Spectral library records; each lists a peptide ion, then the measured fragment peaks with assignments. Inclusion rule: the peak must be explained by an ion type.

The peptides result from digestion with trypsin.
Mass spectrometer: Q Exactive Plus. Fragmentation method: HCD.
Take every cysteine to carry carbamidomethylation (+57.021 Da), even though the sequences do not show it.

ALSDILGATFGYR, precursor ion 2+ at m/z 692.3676
120.080; 7095 <imm F> / 136.075; 2262 <imm Y> / 143.117; 2000 <int(LG-CO)> / 157.133; 5786 <a2> / 171.112; 1010 <int(LG)> / 173.092; 659 <int(AT)> / 173.128; 2542 <int(LS-CO)> / 175.118; 2798 <y1> /
183.112; 718 <int(LS-H2O)> / 185.128; 5093 <b2> / 199.180; 876 <int(IL-CO)> / 201.122; 2269 <int(LS)> / 227.174; 781 <int(IL)> / 229.117; 1248 <int(DI)> / 244.164; 652 <a3> / 272.160; 820 <b3> /
298.139; 670 <int(LSD-H2O)> / 316.149; 2228 <int(LSD)> / 369.174; 1061 <b4-H2O> / 387.186; 3357 <b4> / 472.275; 1281 <a5> / 482.258; 983 <b5-H2O> / 500.270; 1370 <b5> / 542.267; 757 <y4> /
643.316; 1621 <y5> / 714.352; 1396 <y6> / 771.373; 10000 <y7> / 884.458; 7681 <y8> / 997.542; 1780 <y9> / 1112.567; 895 <y10>
Assignment confidence: confident

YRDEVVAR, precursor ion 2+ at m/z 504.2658
72.081; 10000 <imm V> / 84.045; 1832 <imm E-H2O> / 102.055; 3629 <imm E> / 112.087; 1334 <imm R-NH3> / 136.076; 4610 <imm Y> / 158.092; 1884 <y1-NH3> / 175.119; 9004 <y1> / 303.145; 1426 <b2-NH3> /
444.289; 1286 <y4> / 495.253; 1122 <prec-H2O^2+> / 495.753; 2047 <prec-NH3^2+> / 564.237; 1161 <b4> / 663.300; 1158 <b5> / 688.361; 3040 <y6> / 762.378; 2096 <b6> / 833.417; 1507 <b7>
Assignment confidence: confident

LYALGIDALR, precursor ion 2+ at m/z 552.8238
86.096; 10000 <imm L/I> / 136.075; 2988 <imm Y> / 143.117; 436 <int(LG-CO)> / 157.132; 748 <int(AL-CO)> / 171.112; 385 <int(LG)> / 175.118; 1211 <y1> / 185.127; 425 <int(AL)> / 201.122; 620 <int(ID-CO)> /
207.112; 236 <int(YA-CO)> / 229.116; 275 <int(ID)> / 235.105; 392 <int(YA)> / 242.149; 186 <int(ALG)> / 249.158; 2664 <a2> / 277.153; 1881 <b2> / 288.200; 399 <y2> / 300.153; 265 <int(IDA)> /
348.189; 1055 <b3> / 359.237; 797 <y3> / 457.238; 186 <y4-NH3> / 474.263; 366 <y4> / 644.368; 2419 <y6> / 757.451; 1201 <y7> / 828.487; 2820 <y8> / 991.546; 453 <y9>
Assignment confidence: confident

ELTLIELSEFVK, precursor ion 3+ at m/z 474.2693
102.055; 5415 <a1> / 120.081; 3230 <imm F> / 129.102; 1730 <y1-H2O> / 130.086; 1937 <y1-NH3> / 147.112; 3950 <y1> / 189.087; 693 <int(SE-CO)> / 197.128; 4319 <y3^2+> / 199.071; 608 <int(SE-H2O)> /
199.180; 1164 <int(LI-CO)> / 201.123; 669 <int(LS)> / 215.138; 5073 <a2> / 217.081; 2891 <int(SE)> / 219.149; 1180 <int(FV-CO)> / 225.123; 1869 <b2-H2O> / 227.175; 707 <int(LI)> / 228.169; 481 <y2-H2O> /
243.133; 3245 <b2> / 246.180; 3081 <y2> / 247.143; 500 <int(FV)> / 277.117; 884 <int(EF)> / 310.211; 774 <int(LTL-H2O)> / 312.154; 1143 <int(ELS-H2O)> / 326.170; 6187 <b3-H2O> / 328.221; 517 <int(LTL)> /
330.165; 730 <int(ELS)> / 344.181; 3708 <b3> / 356.217; 770 <int(LIE)> / 364.149; 4370 <int(SEF)> / 393.248; 5161 <y3> / 439.253; 5376 <b4-H2O> / 457.265; 2379 <b4> / 463.215; 787 <int(SEFV)> /
477.235; 679 <int(LSEF)> / 504.279; 792 <y4-H2O> / 522.290; 2396 <y4> / 542.351; 430 <a5> / 552.337; 1033 <b5-H2O> / 570.349; 733 <b5> / 591.310; 479 <y5-H2O> / 609.322; 10000 <y5> /
681.379; 536 <b6-H2O> / 704.396; 447 <y6-H2O> / 722.405; 5293 <y6> / 833.436; 2109 <y7-H2O> / 851.448; 2991 <y7> / 964.535; 557 <y8>
Assignment confidence: confident